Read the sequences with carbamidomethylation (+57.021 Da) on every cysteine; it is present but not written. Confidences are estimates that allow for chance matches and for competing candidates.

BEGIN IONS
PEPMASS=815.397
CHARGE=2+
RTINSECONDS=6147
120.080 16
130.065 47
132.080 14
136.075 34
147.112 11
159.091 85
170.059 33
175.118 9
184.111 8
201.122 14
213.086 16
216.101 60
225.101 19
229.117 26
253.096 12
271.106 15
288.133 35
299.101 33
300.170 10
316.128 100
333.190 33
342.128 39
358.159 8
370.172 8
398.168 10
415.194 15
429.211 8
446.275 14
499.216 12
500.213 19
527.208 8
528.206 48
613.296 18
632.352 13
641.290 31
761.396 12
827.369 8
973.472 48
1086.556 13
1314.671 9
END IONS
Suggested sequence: WEVELPDEWIWK [0.99]
Modifications: none
Molecular formula: C80H108N16O21
Monoisotopic mass: 1628.7875 Da
Explained intensity: 55%
Bonds covered: 9 of 11
Source protein: Putative Cytochrome c (NITMOv2_0739, A0A0K2G8B3)
Position in protein: 211-222
Order taken from the database: W1-E2, P6-D7
Peak labels:
147.112: y1
159.091: immonium W
288.133: a2
316.128: b2
333.190: y2
342.128: int PDE
358.159: int EVE
415.194: b3
429.211: int EWI
446.275: y3
528.206: int PDEW
632.352: y4
641.290: int PDEWI
761.396: y5
827.369: int PDEWIW
973.472: y7
1086.556: y8
1314.671: y10

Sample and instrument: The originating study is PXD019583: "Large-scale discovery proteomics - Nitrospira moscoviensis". In terms of species, the sample is from Nitrospira moscoviensis. Conditions of this sample: run type: fraction series; strain: M-1; genome: NZ_CP011801.1; material: cells; medium: NOB mineral salts medium with nitrite; setting: membrane bioreactor, steady state; extract: soluble protein fraction, high pH reversed-phase fractionated; fraction: high pH fraction 8. Digestion protease: trypsin. The mass spectrometer was Q Exactive.